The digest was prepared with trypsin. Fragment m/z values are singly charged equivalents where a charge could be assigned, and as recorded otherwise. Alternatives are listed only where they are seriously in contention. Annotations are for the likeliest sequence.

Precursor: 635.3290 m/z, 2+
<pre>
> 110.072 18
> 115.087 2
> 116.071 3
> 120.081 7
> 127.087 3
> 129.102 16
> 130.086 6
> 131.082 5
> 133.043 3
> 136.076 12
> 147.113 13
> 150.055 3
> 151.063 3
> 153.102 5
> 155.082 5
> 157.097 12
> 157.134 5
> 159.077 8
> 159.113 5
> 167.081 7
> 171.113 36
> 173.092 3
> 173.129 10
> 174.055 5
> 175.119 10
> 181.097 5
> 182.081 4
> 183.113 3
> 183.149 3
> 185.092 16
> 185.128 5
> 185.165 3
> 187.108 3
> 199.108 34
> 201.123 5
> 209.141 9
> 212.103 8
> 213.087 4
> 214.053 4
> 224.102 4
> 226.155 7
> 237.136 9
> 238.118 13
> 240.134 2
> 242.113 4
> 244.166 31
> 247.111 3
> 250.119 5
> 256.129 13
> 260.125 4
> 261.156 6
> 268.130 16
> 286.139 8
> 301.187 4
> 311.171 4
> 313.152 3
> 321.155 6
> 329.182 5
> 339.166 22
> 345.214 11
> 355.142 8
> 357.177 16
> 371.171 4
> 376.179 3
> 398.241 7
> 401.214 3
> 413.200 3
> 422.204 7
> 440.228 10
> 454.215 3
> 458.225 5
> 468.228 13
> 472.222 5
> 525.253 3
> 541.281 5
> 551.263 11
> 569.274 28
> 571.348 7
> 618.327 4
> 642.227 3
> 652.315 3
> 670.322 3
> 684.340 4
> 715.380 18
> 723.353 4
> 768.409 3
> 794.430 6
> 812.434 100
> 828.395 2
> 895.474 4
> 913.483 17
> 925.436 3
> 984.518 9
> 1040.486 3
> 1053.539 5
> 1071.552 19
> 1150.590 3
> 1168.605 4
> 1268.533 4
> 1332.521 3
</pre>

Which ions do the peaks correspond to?
147.11,y1 +K
244.17,y2 +P
345.21,y3 +T
618.33,y5 +C(+57.02)I
715.38,y6 +P
812.43,y7 +P
913.48,y8 +T
984.52,y9 +A
1071.55,y10 +S
1168.61,y11 +P
199.11,b2 +TP
286.14,b3 +S
357.18,b4 +A
458.23,b5 +T
129.10,y1-H2O
130.09,y1-NH3
226.16,y2-H2O
794.43,y7-H2O
895.47,y8-H2O
1053.54,y10-H2O
1150.59,y11-H2O
181.10,b2-H2O
268.13,b3-H2O
339.17,b4-H2O
171.11,a2
329.18,a4
131.08,int. SA-CO
155.08,int. AT-H2O
157.10,int. PS-CO
159.08,int. SA
167.08,int. PS-H2O
173.09,int. AT
185.09,int. PS
238.12,int. PSA-H2O
242.11,int. SAT-H2O
256.13,int. PSA
260.13,int. SAT
355.14,int. PPC(+57.02)
468.23,int. PPC(+57.02)I
472.22,int. PC(+57.02)IT
569.27,int. PPC(+57.02)IT
133.04,C(cam) immonium

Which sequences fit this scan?
#1 TPSATPPC(+57.02)ITPK (confident)

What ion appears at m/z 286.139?
m/z 286.139 is due to b3, that is, the first 3 residues (TPS), charge 1+.

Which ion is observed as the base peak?
The peak at m/z 812.434 is y7: the last 7 residues (PPCITPK), charge 1+.

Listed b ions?
b2, b3, b4 and b5.